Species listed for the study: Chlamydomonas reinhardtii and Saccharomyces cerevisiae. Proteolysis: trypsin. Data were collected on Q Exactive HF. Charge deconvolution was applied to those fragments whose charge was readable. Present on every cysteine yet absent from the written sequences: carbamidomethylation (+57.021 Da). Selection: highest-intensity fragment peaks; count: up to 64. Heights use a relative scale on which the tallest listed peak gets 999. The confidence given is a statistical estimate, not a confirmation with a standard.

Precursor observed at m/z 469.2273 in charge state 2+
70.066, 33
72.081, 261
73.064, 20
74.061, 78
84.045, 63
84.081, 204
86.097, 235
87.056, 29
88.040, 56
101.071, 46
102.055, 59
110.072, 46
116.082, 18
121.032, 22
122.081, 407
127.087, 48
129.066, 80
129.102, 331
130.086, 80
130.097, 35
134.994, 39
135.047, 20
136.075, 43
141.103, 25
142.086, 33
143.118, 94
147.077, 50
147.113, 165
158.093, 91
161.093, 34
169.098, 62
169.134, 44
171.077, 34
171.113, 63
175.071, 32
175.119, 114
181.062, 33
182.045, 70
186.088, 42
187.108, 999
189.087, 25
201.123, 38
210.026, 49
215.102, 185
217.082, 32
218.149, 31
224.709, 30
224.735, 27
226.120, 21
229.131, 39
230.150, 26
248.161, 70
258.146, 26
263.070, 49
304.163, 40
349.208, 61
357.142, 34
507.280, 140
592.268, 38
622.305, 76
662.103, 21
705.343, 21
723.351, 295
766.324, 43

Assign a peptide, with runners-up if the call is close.
DVTDSATTK (99%)

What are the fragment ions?
72.081 is Imm-V, 74.061 is Imm-T, 84.081 is Imm-K-NH3, 88.040 is a1, 129.102 is y1-H2O, 130.086 is y1-NH3, 147.113 is y1, 187.108 is a2, 189.087 is internal TD-CO, 201.123 is internal VT, 215.102 is b2, 217.082 is internal TD, 230.150 is y2-H2O, 248.161 is y2, 349.208 is y3, 507.280 is y5, 622.305 is y6, 705.343 is y7-H2O, 723.351 is y7

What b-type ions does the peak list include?
b2.

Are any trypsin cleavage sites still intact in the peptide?
No.